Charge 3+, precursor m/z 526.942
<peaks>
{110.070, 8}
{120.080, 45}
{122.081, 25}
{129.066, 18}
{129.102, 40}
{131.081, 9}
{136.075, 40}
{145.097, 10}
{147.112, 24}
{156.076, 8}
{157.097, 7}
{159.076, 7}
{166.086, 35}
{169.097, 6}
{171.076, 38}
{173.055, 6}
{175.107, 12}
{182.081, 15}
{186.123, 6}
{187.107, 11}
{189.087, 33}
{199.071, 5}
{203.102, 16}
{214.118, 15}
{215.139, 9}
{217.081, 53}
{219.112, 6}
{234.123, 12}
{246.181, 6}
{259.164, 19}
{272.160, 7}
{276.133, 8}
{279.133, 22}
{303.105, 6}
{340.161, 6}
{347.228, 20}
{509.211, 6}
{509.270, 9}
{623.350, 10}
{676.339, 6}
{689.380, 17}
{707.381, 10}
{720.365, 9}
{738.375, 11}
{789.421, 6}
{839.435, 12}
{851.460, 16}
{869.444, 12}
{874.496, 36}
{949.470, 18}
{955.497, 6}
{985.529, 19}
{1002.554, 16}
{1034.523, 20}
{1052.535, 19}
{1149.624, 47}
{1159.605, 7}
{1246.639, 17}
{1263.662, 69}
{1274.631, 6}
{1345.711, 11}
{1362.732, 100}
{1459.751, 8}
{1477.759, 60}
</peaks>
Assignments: y1 +K at 147.112, y2 +V at 246.181, y3 +T at 347.228, y6 +NLD at 689.380, y8 +GK at 874.496, y9 +Q at 1002.554, y10 +F at 1149.624, y11 +N at 1263.662, y12 +V at 1362.732, y13 +D at 1477.759, b2 +TD at 217.081, y1-H2O at 129.102, y9-NH3 at 985.529, y11-NH3 at 1246.639, y12-NH3 at 1345.711, y13-H2O at 1459.751, b2-H2O at 199.071, a2 at 189.087, int. GK at 186.123, int. VN at 214.118, int. FQ at 276.133, imm(F) at 120.080
Leading candidate: TDVNFQGKNLDTVK
Match confidence: secure, 99%
Also possible: none in contention
Modifications: none
Elemental formula: C68H111N19O24
Monoisotopic mass: 1577.8049 Da
Matched intensity: 55%
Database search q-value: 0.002
Source protein: Plexin-B2 (PLXNB2, O15031)
Protein's organism: Homo sapiens

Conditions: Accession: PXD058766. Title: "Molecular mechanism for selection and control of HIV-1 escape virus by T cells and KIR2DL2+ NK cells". Organisms in this study: Homo sapiens and Human immunodeficiency virus 1. The study examines how HLA-C*12:02-restricted CD8+ T cells select an HIV-1 Pol escape mutant (PolV472A) and how KIR2DL2+ NK cells recognise cells infected with it. HLA class I immunopeptidomes were profiled from CD4.221-C*12:02 cells infected with wild-type NL4-3 or the PolV472A mutant virus, each sample split into odd and even HPLC fraction pools. Conditions of this sample: strain: CD4.221-C*12:02; material: B lymphoblastoid cells; treatment: HIV-1 NL4-3 infection; genotype: virus wild type; time: 3 days post infection; extract: HLA class I peptides (W6/32 immunoprecipitation); fraction: even fraction pool. No enzymatic digestion preceded the measurement of these peptides. The spectra were recorded on Q Exactive HF.